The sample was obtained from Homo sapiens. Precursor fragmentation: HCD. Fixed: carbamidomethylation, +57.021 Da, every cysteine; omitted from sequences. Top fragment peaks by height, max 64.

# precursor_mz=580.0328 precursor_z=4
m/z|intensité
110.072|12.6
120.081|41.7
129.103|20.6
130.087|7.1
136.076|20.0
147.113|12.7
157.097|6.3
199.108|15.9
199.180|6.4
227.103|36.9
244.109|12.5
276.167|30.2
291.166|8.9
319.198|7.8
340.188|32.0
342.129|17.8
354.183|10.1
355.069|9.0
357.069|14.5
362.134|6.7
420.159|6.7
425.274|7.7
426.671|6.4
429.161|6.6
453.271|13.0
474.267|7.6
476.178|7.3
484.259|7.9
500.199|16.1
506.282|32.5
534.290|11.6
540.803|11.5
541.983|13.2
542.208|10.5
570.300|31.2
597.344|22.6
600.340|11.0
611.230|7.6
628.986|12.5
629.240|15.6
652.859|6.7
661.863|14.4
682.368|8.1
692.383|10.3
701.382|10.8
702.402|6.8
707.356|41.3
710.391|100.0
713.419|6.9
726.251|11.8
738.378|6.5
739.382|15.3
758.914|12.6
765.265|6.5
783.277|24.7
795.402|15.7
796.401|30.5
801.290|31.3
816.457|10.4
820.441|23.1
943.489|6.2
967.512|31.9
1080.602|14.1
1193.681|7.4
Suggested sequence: SPEDAEDGPPELLFIHGGHTAK [high]
Formula: C102H153N27O35
Mass error: -0.1 ppm
Matched intensity: 70%
Bonds covered: 14 of 21
Protein: Histone-binding protein RBBP4 (RBBP4, Q09028)
Taxon: Homo sapiens
Neutral mass: 2316.102 Da
Residues the ladder does not order: S1-D4, D7-G8, G17-H19, T20-A21
Peak annotations: imm H (110.07); imm F (120.08); y1-H2O (129.10); y1-NH3 (130.09); y1 (147.11); a2 (157.10); int. PE-CO (199.11); int. PE (227.10); y3 (319.20); int. PEL (340.19); int. PED (342.13); y7++ (354.18); b4 (429.16); int. PELL (453.27); y9++ (484.26); b5 (500.20); y14+++ (506.28); y10++ (540.80); int. PEDAE (542.21); y6 (570.30); y11++ (597.34); int. PELLF (600.34); b6-H2O (611.23); b6 (629.24); y12-H2O++ (652.86); y12++ (661.86); y13-H2O++ (701.38); y7 (707.36); y13++ (710.39); int. PELLFI (713.42); y14++ (758.91); b8-H2O (783.28); b8 (801.29); y8 (820.44); y9 (967.51); y10 (1080.60); y11 (1193.68)